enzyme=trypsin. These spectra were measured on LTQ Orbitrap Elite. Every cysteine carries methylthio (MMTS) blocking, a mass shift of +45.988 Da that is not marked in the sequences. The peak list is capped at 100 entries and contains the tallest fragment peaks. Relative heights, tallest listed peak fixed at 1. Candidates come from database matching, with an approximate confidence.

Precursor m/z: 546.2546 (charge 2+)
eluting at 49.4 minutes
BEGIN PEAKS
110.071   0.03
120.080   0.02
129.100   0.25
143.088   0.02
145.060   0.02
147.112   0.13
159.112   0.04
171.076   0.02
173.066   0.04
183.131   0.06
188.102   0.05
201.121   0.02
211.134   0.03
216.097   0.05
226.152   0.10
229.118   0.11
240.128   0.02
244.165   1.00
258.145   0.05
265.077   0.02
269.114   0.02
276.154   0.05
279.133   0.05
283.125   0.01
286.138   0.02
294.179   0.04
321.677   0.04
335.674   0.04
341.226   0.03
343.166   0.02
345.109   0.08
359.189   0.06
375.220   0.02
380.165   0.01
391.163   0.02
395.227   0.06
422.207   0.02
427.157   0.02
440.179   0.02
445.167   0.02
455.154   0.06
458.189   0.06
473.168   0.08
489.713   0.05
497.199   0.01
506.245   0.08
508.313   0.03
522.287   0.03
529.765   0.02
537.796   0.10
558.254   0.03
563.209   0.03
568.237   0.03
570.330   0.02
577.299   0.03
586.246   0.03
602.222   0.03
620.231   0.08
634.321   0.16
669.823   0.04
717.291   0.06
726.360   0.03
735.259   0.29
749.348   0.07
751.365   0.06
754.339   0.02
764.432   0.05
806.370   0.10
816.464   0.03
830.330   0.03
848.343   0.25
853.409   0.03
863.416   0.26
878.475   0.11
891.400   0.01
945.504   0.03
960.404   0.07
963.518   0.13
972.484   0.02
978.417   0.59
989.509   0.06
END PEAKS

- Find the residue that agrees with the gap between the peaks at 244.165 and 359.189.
  The residue matching the gap of 115.024 is aspartate (D), residue mass 115.027.

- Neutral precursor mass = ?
  The calculation (m/z − 1.00728) × 2 returns 1090.495 Da.

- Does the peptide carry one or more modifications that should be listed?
  Yes. To report: deamidation on N2.

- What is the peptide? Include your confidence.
  #1 LN[Deamidated]GGDGAFDPK - almost certain, 99%

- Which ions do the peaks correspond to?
  immonium F = 120.080; y1+ = 147.112; a2+ = 201.121; b2+ = 229.118; y2+ = 244.165; a3+ = 258.145; b3-NH3+ = 269.114; b3+ = 286.138; b4+ = 343.166; y3+ = 359.189; internal-DGAF = 391.163; b5-H2O+ = 440.179; b5+ = 458.189; y10++ = 489.713; b6-H2O+ = 497.199; a7+ = 558.254; b7-H2O+ = 568.237; y5+ = 577.299; b7+ = 586.246; y6+ = 634.321; y7+ = 749.348; y8+ = 806.370; b9-H2O+ = 830.330; b9+ = 848.343; y10-H2O+ = 960.404; y10+ = 978.417